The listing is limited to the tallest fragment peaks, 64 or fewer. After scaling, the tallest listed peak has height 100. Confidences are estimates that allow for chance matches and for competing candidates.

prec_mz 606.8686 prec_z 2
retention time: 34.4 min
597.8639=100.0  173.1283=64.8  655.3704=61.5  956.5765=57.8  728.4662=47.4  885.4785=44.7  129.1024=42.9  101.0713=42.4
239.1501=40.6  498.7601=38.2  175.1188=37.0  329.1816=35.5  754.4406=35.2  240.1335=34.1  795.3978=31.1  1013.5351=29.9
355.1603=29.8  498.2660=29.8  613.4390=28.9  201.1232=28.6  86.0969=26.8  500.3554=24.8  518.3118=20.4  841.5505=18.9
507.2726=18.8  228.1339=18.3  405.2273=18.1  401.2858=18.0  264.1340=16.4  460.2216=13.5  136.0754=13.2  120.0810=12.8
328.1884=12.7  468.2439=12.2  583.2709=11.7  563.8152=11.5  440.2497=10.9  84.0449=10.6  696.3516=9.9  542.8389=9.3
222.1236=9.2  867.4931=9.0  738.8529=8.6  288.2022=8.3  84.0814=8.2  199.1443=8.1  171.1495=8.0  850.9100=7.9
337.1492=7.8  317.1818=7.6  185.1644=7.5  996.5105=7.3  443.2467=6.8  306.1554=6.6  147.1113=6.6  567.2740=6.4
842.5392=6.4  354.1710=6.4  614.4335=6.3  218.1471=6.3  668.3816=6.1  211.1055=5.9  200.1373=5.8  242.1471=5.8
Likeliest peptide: QKDIDIVIIR (confidence 99%)
Mods: none | Precursor mass error: -0.9 ppm | Bonds covered: 9 of 9 | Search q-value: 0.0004
Explained peaks:
597.8639  parent-H2O++
956.5765  y8
728.4662  y6
101.0713  a1
239.1501  b2-H2O
175.1188  y1
240.1335  b2-NH3
355.1603  b3-NH3
613.4390  y5
86.0969  immonium L/I
500.3554  y4
841.5505  y7
401.2858  y3
328.1884  internal DIV
468.2439  b4-NH3
583.2709  b5-NH3
84.0449  immonium Q-NH3
696.3516  b6-NH3
542.8389  y9++
288.2022  y2
84.0814  immonium K-NH3
Probable co-eluting peptide: SLQMVHIVMR (2+, m/z 607.33): b2 201.1232, b3 329.1816, y3 405.2273, b4 460.2216, y4 518.3118, y5 655.3704, y6 754.4406, y7 885.4785, y8 1013.5351

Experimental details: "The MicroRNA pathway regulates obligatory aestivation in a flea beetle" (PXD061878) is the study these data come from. Species sampled: Psylliodes chrysocephalus. Recorded for this sample: material: whole body, adult females (pool of 4). The digestion used trypsin. The instrument in this experiment was Q Exactive; ions were fragmented by HCD.